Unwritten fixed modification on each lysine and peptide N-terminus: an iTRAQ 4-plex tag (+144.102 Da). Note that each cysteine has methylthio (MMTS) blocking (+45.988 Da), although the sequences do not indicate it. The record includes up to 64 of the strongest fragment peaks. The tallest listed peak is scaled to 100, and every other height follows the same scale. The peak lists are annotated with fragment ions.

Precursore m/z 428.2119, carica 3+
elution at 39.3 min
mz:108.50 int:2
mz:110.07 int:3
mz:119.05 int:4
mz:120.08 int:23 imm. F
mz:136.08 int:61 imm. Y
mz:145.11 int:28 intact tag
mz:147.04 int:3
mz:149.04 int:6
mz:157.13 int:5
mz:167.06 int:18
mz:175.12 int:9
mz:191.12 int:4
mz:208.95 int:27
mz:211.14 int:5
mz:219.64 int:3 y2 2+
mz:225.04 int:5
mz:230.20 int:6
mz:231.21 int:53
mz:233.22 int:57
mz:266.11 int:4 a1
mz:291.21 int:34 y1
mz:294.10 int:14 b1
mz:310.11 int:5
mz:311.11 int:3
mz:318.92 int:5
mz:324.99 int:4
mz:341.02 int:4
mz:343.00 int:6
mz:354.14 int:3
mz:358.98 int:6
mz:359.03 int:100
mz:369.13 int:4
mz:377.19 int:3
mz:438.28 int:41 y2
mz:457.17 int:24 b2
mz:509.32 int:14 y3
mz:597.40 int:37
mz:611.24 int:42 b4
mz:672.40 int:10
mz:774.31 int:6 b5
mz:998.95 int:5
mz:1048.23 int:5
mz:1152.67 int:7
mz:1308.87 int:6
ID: CYPGYAFK
Reliability: 0.99
Other candidates: -
Modifications: only the fixed ones | Molecular formula: C55[13C]6H87N11[15N]2O13S2 | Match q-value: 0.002 | Neutral mass: 1281.614 Da | Termini: one end was not made by the enzyme | Residues whose order the peaks leave open: P3-G4

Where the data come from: The study covers Triticum aestivum and Triticum turgidum subsp. durum. Recorded for this sample: material: wholemeal flour (grain); extract: total extractable protein (50% 1-propanol, Tris-HCl, DTT), tryptic peptides; itraq mix: control cultivar (114, 116) and ATI-silenced line (115, 117). Digest: trypsin. Spectra from Q Exactive HF.